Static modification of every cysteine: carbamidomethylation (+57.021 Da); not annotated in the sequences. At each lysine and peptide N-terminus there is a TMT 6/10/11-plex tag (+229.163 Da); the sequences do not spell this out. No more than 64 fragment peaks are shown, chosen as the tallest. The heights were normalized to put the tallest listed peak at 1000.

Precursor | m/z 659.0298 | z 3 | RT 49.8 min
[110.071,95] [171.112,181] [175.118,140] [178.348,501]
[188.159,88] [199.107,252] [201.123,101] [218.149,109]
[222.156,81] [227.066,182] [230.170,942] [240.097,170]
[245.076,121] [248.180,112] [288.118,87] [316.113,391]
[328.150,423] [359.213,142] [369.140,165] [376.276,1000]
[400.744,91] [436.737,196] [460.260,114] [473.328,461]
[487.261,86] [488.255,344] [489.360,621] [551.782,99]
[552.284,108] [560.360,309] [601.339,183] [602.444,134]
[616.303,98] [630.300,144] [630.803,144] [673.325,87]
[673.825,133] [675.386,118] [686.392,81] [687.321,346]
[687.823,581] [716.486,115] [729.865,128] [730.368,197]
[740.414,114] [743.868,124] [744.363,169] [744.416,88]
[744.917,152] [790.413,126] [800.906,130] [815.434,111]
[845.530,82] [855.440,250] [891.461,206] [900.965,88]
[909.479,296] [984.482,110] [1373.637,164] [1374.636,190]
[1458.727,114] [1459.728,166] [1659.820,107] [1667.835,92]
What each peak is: 376.276 y1, 489.360 y2, 602.444 y3, 716.486 y4, 845.530 y5, 744.416 y10^2, 359.213 b1, 488.255 b2, 601.339 b3, 436.737 b5^2, 630.300 b8^2, 1373.637 b9, 687.321 b9^2, 743.868 b10^2, 740.414 b4-NH3, 855.440 b5-NH3, 984.482 b6-NH3, 460.260 a2, 230.170 whole tag, 630.803 b8^2 M+1, 744.363 b10^2 M+1, 744.917 y10^2 M+1, 1374.636 b9 M+1
Best hit: EEIRDEEENIIK (confident)
Elemental formula: C79[13C]8H145N19[15N]2O30
Calculated monoisotopic mass: 1974.0675 Da
Error: +0.0 ppm

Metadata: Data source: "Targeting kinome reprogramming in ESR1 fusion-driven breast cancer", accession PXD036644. The study's record names Homo sapiens and Mus musculus. Experimental condition: material: patient-derived xenograft tumor; clinical group: ER-positive breast cancer; fraction: 04. Enzyme: trypsin. The instrument in this experiment was LTQ Orbitrap; ions were fragmented by HCD.